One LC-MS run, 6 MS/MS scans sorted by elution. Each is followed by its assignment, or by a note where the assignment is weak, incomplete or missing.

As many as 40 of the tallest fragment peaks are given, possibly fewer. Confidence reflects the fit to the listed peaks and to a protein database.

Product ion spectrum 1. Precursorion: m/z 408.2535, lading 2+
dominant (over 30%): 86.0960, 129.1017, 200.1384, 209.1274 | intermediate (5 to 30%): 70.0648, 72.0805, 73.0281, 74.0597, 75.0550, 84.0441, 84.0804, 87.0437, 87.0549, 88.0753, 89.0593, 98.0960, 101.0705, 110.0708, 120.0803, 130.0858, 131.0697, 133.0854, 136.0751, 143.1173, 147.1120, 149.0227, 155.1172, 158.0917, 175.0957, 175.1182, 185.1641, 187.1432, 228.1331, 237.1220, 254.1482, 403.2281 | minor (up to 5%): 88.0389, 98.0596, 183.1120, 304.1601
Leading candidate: unassigned

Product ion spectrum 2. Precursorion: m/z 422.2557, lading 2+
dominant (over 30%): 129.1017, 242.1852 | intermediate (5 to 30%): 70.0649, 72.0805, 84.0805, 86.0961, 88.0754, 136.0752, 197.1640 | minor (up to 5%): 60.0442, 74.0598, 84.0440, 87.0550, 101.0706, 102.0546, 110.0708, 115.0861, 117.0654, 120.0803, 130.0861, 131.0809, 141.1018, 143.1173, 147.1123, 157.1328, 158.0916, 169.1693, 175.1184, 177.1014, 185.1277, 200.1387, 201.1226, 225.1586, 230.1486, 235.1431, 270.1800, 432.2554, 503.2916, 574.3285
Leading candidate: [+57.0215]-VLAAGSLR, probability 0.50
Fragment ions: 60.0442 immonium S, 72.0805 immonium V, 86.0961 immonium L/I, 129.1017 a1, 157.1328 int LA-CO, 158.0916 y1-NH3, 175.1184 y1, 185.1277 int LA, 201.1226 int SL, 242.1852 a2, 270.1800 b2, 432.2554 y4, 503.2916 y5, 574.3285 y6

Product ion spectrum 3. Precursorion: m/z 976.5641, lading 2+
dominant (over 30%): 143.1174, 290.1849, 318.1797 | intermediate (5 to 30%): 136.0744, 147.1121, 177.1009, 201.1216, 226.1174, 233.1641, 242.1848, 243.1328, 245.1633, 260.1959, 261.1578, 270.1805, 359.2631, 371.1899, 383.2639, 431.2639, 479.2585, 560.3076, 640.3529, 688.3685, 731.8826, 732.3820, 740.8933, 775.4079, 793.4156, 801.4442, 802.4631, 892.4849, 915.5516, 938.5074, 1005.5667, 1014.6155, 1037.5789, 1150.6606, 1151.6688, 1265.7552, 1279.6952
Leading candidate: [+57.0215]-LFLEQIHVLENSLVLK, probability 0.75
Fragment ions: 143.1174 a1, 147.1121 y1, 201.1216 int SL, 233.1641 int FL-CO, 242.1848 y2-H2O, 243.1328 int LE, 260.1959 y2, 261.1578 int FL, 290.1849 a2, 318.1797 b2, 359.2631 y3, 371.1899 int LEQ, 431.2639 b3, 479.2585 int HVLE, 560.3076 b4, 640.3529 b10²⁺, 688.3685 b5, 731.8826 b12-H2O²⁺, 732.3820 b12-NH3²⁺, 740.8933 b12²⁺, 801.4442 b6, 802.4631 y7, 915.5516 y8, 938.5074 b7, 1014.6155 y9, 1037.5789 b8, 1150.6606 b9, 1151.6688 y10, 1279.6952 b10

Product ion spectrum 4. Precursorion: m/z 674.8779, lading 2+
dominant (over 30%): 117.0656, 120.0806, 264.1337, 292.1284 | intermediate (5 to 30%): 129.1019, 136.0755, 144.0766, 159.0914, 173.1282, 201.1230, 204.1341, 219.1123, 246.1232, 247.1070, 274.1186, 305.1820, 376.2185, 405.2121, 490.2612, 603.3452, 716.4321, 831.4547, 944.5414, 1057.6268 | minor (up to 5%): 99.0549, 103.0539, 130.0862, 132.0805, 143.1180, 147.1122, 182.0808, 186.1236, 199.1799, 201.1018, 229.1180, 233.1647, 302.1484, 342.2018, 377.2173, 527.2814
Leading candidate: [+57.0215]-SFLLDLLNATGK, probability 0.70
Fragment ions: 117.0656 a1, 120.0806 immonium F, 129.1019 y1-H2O, 130.0862 y1-NH3, 147.1122 y1, 186.1236 y2-H2O, 201.1230 int LD-CO, 204.1341 y2, 229.1180 int LD, 264.1337 a2, 274.1186 b2-H2O, 292.1284 b2, 305.1820 y3, 342.2018 int LLD, 376.2185 y4, 377.2173 a3, 405.2121 b3, 490.2612 y5, 603.3452 y6, 716.4321 y7, 831.4547 y8, 944.5414 y9, 1057.6268 y10

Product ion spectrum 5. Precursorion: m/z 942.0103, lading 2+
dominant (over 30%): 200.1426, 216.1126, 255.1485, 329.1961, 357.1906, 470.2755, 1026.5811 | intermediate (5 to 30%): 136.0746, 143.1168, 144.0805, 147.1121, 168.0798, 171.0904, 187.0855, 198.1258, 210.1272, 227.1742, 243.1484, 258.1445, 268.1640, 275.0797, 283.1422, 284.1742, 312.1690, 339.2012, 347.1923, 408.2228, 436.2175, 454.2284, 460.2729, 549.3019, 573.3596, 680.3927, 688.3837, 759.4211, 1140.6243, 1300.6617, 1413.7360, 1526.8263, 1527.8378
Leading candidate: [+57.0215]-WLLLC[+57.0215]NPGLADLIAEK, probability 0.75
Fragment ions: 147.1121 y1, 216.1126 a1, 227.1742 int LL, 258.1445 y2-H2O, 268.1640 int PGL, 275.0797 int C[+57.0215]N, 329.1961 a2, 339.2012 int PGLA, 347.1923 y3, 357.1906 b2, 454.2284 int PGLAD, 460.2729 y4, 470.2755 b3, 573.3596 y5, 688.3837 y6, 759.4211 y7, 1026.5811 y10, 1140.6243 y11, 1300.6617 y12, 1413.7360 y13, 1526.8263 y14, 1527.8378 y14+i

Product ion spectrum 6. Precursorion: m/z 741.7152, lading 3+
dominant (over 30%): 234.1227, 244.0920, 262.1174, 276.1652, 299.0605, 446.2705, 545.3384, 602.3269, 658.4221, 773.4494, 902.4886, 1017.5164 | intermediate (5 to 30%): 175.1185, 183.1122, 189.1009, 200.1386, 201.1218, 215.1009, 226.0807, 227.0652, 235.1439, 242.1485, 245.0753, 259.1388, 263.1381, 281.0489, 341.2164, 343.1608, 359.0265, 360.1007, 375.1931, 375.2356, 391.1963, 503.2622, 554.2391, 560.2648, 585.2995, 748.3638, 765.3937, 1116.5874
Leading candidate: [+57.0215]-GFIQVYVDQVDEDIVAVTR, probability 0.65
Fragment ions: 175.1185 y1, 183.1122 int VT-H2O, 201.1218 int VT, 215.1009 int VD, 227.0652 int DE-H2O, 234.1227 a2, 235.1439 int VY-CO, 242.1485 int IQ, 244.0920 int DQ, 245.0753 int DE, 259.1388 y2-NH3, 262.1174 b2, 263.1381 int VY, 276.1652 y2, 341.2164 int IQV, 343.1608 int VDQ, 360.1007 int DED, 375.2356 y3, 391.1963 int QVY, 446.2705 y4, 503.2622 b4, 545.3384 y5, 585.2995 b5-NH3, 602.3269 b5, 658.4221 y6, 748.3638 b6-NH3, 765.3937 b6, 773.4494 y7, 902.4886 y8, 1017.5164 y9, 1116.5874 y10

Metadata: Recorded for this sample: genotype: wild type. The sample was digested using trypsin. MS2 fragmentation method: HCD.